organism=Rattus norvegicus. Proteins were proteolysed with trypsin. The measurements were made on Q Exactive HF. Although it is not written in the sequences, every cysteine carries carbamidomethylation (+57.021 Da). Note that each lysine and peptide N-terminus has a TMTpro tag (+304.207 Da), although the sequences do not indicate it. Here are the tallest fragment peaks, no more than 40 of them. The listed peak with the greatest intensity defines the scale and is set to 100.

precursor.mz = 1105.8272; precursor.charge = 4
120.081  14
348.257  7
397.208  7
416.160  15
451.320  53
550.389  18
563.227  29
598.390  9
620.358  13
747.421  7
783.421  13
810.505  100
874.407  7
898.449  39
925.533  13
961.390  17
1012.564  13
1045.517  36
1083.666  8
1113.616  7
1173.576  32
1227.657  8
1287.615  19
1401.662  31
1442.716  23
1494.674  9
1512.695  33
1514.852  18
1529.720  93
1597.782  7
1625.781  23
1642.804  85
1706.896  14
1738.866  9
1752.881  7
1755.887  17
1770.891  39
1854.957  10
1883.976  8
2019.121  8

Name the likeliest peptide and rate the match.
SLDYDFQNNQLLVGIIQAAELPALDM[Oxidation]GGTSDPYVK - highly likely, 90%; else SLDYDFQNNQLLVGIIQAAELP[Oxidation]ALDMGGTSDPYVK - less likely, 5%
The site of the modification is ambiguous.

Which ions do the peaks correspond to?
* 120.081 = imm F
* 397.208 = internal PALD
* 451.320 = y1
* 550.389 = y2
* 620.358 = b3
* 783.421 = b4
* 810.505 = y4
* 898.449 = b5
* 925.533 = y5
* 1012.564 = y6
* 1045.517 = b6
* 1113.616 = y7
* 1173.576 = b7
* 1227.657 = y9
* 1287.615 = b8
* 1401.662 = b9
* 1512.695 = b10-NH3
* 1529.720 = b10
* 1625.781 = b11-NH3
* 1642.804 = b11
* 1706.896 = y14-CH4SO
* 1738.866 = b12-NH3
* 1752.881 = y14-H2O
* 1755.887 = b12
* 1770.891 = y14
* 1854.957 = b13
* 1883.976 = y15

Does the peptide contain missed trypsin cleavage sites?
None present.